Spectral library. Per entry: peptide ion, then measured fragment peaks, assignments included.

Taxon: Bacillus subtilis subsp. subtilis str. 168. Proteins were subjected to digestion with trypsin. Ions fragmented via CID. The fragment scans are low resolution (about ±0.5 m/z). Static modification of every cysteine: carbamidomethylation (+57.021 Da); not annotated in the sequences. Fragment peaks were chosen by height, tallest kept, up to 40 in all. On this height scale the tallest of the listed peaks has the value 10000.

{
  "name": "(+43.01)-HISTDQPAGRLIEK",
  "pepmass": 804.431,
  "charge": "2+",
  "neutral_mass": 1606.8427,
  "ions": [[554.30, 494], [580.23, 531], [597.23, 731, "b5+"], [610.57, 603], [662.58, 442], [666.62, 412], [691.68, 443], [698.50, 763, "y6-NH3+"], [708.40, 417, "b6-NH3+"], [710.82, 423], [714.16, 441], [715.48, 492, "y6+"], [719.24, 585], [732.16, 687], [739.48, 2905], [740.56, 1774], [743.57, 443], [751.22, 645], [752.25, 850], [760.51, 439], [761.49, 3267], [762.56, 1170], [774.32, 817], [783.24, 10000], [784.03, 1885], [784.98, 490], [787.47, 4314], [788.41, 1266], [790.32, 1225], [793.40, 498], [796.02, 4397], [796.98, 460], [883.57, 1240, "y8+"], [925.62, 512], [994.69, 877, "y9-NH3+"], [996.65, 831], [1011.75, 1348, "y9+"], [1012.78, 673, "y9+ isotope"], [1314.95, 686], [1315.75, 665]]
}
Conf.: 90%

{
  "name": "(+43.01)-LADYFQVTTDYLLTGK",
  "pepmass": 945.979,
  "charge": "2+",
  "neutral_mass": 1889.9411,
  "ions": [[305.14, 3174, "y3+"], [418.19, 2329, "y4+"], [506.11, 3594, "b4+"], [531.25, 1930, "y5+"], [653.37, 2734, "b5+"], [694.49, 2343, "y6+"], [809.56, 3652, "y7+"], [832.34, 1903, "y14++"], [865.23, 1954], [868.05, 3025, "y15++"], [880.33, 10000, "b7+"], [884.38, 2477], [888.53, 1956], [892.41, 2000, "y8-H2O+"], [896.40, 2874], [902.32, 2028], [907.90, 2808], [909.91, 5806], [910.67, 4253], [915.15, 4482], [924.65, 3137], [927.93, 4998], [928.68, 2322], [931.11, 6650], [932.15, 2974], [934.14, 2690], [993.74, 2002], [1011.60, 9482, "y9+"], [1064.79, 2803], [1070.39, 2437], [1083.06, 2024], [1110.69, 4629, "y10+"], [1126.86, 4944], [1138.23, 4836], [1144.76, 2002], [1176.26, 3826], [1238.87, 3005, "y11+"], [1473.87, 3010, "b12+"], [1586.74, 8013, "b13+"], [1687.78, 5869, "b14+"]]
}
Conf.: 90%

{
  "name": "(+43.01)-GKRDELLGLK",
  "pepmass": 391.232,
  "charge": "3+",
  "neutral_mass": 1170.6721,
  "ions": [[129.05, 369, "y1-H2O+"], [130.09, 210], [147.10, 405, "y1+"], [229.08, 397, "b2+"], [242.27, 211], [250.69, 814, "b4++"], [317.18, 687, "y3+"], [336.41, 230], [350.29, 380], [357.87, 472], [369.39, 312], [370.92, 418], [371.80, 305], [376.97, 10000], [379.50, 317], [381.88, 421], [382.76, 231], [385.47, 629], [406.73, 330], [414.35, 332], [430.23, 876, "y4+"], [431.37, 236, "y4+ isotope"], [442.66, 339], [447.86, 251], [456.99, 334], [463.68, 257], [472.26, 350], [477.95, 224], [490.88, 472], [491.95, 614], [499.46, 1366], [500.39, 263], [504.70, 240], [513.42, 729, "b9++"], [520.58, 369], [522.26, 612], [536.50, 406, "y9++"], [543.37, 383, "y5+"], [672.46, 529, "y6+"], [912.59, 250, "b8+"]]
}
Conf.: 85%

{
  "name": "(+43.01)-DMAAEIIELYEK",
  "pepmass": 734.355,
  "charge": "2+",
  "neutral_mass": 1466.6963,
  "ions": [[276.29, 888, "y2+"], [290.10, 1232, "b2+"], [361.18, 2576, "b3+"], [432.16, 2404, "b4+"], [439.24, 7417, "y3+"], [552.38, 4866, "y4+"], [560.60, 816], [561.28, 4971, "b5+"], [646.44, 706], [655.43, 1080, "y11++"], [673.60, 737], [674.37, 7324, "b6+"], [681.43, 9727, "y5+"], [682.38, 558, "y5+ isotope"], [690.95, 587], [691.66, 820], [703.44, 1324], [711.98, 2615], [713.11, 693], [716.13, 1757], [717.19, 676], [719.69, 1088], [725.00, 1238], [725.67, 886, "prec-H2O++"], [787.38, 6187, "b7+"], [794.49, 10000, "y6+"], [837.46, 1215], [906.46, 816], [907.65, 5205, "y7+"], [916.01, 2354], [916.65, 3008, "b8+"], [931.26, 835], [944.00, 563], [1029.43, 6162, "b9+"], [1036.72, 4224, "y8+"], [1107.77, 2612, "y9+"], [1178.75, 768, "y10+"], [1191.75, 831], [1192.66, 2462, "b10+"], [1321.82, 1053, "b11+"]]
}
Conf.: 90%